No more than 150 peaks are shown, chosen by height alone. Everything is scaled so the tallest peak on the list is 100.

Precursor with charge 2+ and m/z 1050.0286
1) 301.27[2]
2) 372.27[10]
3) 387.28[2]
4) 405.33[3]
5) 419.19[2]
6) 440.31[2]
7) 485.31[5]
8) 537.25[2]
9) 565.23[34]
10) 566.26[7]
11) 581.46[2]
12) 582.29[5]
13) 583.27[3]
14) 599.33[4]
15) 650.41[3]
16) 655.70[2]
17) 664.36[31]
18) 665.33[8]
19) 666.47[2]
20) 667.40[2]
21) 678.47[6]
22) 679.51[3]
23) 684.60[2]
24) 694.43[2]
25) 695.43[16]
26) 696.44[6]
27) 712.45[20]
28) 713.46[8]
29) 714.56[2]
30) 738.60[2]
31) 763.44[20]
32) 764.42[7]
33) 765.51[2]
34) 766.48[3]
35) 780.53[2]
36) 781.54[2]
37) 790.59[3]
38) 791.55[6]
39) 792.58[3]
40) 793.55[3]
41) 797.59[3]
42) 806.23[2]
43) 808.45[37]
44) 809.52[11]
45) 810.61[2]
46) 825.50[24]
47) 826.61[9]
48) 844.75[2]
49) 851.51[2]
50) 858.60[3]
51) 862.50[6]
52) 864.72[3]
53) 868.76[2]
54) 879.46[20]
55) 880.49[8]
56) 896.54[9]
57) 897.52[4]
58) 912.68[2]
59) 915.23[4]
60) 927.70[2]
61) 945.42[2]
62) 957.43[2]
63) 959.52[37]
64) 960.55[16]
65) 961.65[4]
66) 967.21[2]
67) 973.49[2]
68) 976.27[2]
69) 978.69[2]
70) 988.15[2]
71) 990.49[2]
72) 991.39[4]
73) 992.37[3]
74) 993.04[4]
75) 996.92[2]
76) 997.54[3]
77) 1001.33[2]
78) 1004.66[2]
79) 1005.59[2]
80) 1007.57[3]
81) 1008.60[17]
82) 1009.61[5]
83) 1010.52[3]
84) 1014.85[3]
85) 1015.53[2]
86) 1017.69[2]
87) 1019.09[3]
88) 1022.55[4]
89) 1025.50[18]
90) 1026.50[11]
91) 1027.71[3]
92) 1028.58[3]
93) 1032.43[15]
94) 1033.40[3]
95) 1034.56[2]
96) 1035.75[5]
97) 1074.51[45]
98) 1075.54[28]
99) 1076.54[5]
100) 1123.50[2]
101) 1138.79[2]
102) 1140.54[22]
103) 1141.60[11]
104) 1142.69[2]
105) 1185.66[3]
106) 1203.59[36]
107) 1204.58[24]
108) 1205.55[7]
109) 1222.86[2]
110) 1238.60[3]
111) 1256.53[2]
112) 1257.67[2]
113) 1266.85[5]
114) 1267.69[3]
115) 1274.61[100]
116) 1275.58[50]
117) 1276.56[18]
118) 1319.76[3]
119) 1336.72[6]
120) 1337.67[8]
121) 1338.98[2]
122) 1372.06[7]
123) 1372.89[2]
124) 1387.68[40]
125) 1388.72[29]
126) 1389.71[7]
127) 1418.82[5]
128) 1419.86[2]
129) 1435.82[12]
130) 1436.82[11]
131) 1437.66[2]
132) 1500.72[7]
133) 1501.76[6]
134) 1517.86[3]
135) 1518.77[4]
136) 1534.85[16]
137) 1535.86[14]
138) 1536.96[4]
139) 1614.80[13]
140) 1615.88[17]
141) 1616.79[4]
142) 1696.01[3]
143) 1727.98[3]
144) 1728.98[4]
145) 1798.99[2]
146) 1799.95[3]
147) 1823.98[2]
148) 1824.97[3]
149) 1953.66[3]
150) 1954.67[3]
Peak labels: {"405.33": "y3 +EEK", "565.23": "y4 +C(cam)", "664.36": "y5 +V", "763.44": "y6 +V", "862.50": "y7 +V", "959.52": "y8 +P", "1074.51": "y9 +D", "1203.59": "y10 +E", "1274.61": "y11 +A", "1387.68": "y12 +I", "1500.72": "y13 +L", "1614.80": "y14 +N", "1727.98": "y15 +I", "1798.99": "y16 +A", "993.04": "y17++ +W", "372.27": "b3 +NWA", "485.31": "b4 +I", "599.33": "b5 +N", "712.45": "b6 +L", "825.50": "b7 +I", "896.54": "b8 +A", "1025.50": "b9 +E", "1140.54": "b10 +D", "1336.72": "b12 +PV", "1435.82": "b13 +V", "1534.85": "b14 +V", "1823.98": "b16 +C(cam)E", "1185.66": "y10-H2O", "1257.67": "y11-NH3", "582.29": "b5-NH3", "694.43": "b6-H2O", "695.43": "b6-NH3", "879.46": "b8-NH3", "1007.57": "b9-H2O", "1008.60": "b9-NH3", "1319.76": "b12-NH3", "1418.82": "b13-NH3", "1517.86": "b14-NH3", "997.54": "a9", "566.26": "y4 iso1", "665.33": "y5 iso1", "696.44": "b6-NH3 iso1", "713.46": "b6 iso1", "764.42": "y6 iso1", "826.61": "b7 iso1", "880.49": "b8-NH3 iso1", "897.52": "b8 iso1", "960.55": "y8 iso1", "1009.61": "b9-NH3 iso1", "1026.50": "b9 iso1", "1075.54": "y9 iso1", "1141.60": "b10 iso1", "1204.58": "y10 iso1", "1275.58": "y11 iso1", "1388.72": "y12 iso1", "1419.86": "b13-NH3 iso1", "1436.82": "b13 iso1", "1501.76": "y13 iso1", "1535.86": "b14 iso1", "1615.88": "y14 iso1", "1728.98": "y15 iso1", "1799.95": "y16 iso1", "1824.97": "b16 iso1"}
Putative peptide: NWAINLIAEDPVVVC(cam)EEK
Est. probability: 99%
Modified residues: carbamidomethylation on C15 | Formula: C93H147N23O30S | Theoretical neutral mass: 2098.0405 Da | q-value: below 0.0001 | Protein: NADH dehydrogenase [ubiquinone] iron-sulfur protein 6, mitochondrial (CGI_10019857, K1PZ70) | Neutral mass: 2098.043 Da | Residues the ladder does not order: E17-K18

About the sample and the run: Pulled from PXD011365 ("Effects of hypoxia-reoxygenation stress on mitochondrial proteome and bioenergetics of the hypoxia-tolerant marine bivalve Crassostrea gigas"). The specimen is from Magallana gigas. Digestion was done with trypsin. Fragments were measured at unit resolution, so match them within 0.5 m/z.